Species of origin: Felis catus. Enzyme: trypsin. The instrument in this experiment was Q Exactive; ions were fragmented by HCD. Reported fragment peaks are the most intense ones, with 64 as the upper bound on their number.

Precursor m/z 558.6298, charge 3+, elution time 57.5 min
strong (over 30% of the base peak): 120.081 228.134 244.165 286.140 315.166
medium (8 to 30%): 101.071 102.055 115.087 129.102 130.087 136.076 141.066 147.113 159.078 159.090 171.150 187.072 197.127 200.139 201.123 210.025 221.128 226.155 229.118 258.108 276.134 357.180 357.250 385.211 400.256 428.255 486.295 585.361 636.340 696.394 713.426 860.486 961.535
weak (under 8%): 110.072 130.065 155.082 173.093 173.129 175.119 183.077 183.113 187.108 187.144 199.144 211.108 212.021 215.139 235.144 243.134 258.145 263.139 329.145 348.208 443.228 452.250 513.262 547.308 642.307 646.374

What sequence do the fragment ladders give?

Taking the precursor at m/z 558.6298 with its charge of 3+, we get a neutral mass of 1672.868 Da.

The y series is read from the C-terminus and starts from water plus a proton (19.018):
y1 147.113: +128.095 = K
y2 244.165: +97.052 = P
y3 357.250: +113.085 = L/I
y4 486.295: +129.045 = E
y5 585.361: +99.066 = V
y6 713.426: +128.065 = Q
y7 860.486: +147.060 = F
y8 961.535: +101.049 = T
Step from the last y ion to MH+: 712.34 = a gap of unknown composition

b-ion series, N-terminus onward, starting at 1.007 (a proton):
b ion 187.072: +186.065 = tentatively W, or A + D, or E + G, order unknown
b ion 286.140: +99.068 = V
b ion 385.211: +99.071 = V
b ion 513.262: +128.051 = Q
b ion 642.307: +129.045 = E

Between the cleavages of b 642.307 and y 961.535, by the precursor mass: 71.04 = A

Sequence with mass gaps: <gap 186.065>VVQEATFQVELPK. Each L may be isoleucine.

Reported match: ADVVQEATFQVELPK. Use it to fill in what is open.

AD weighs 186.064, for the gap of 186.065.
Peptide mass: 1672.867 Da (calculated).

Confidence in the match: very strong
Fragment ions:
y(1)	147.113
y(2)	244.165
y(3)	357.250
y(4)	486.295
y(5)	585.361
y(6)	713.426
y(7)	860.486
y(8)	961.535
b(2)	187.072
b(3)	286.140
b(4)	385.211
b(5)	513.262
b(6)	642.307
y(1)-H2O	129.102
y(1)-NH3	130.087
y(2)-H2O	226.155
y(6)-NH3	696.394
y(6)-H2O^2+	348.208
y(11)-H2O^2+	636.340
a(2)	159.078
a(3)	258.145
int. AT-H2O	155.082
int. VV-CO	171.150
int. AT	173.093
int. VV	199.144
int. VQ-CO	200.139
int. VE-CO	201.123
int. VE-H2O	211.108
int. EL-CO	215.139
int. VQ	228.134
int. VE	229.118
int. EL	243.134
int. QE	258.108
int. FQ	276.134
int. QEA	329.145
int. VQE	357.180
immonium Q	101.071
immonium E	102.055
immonium F	120.081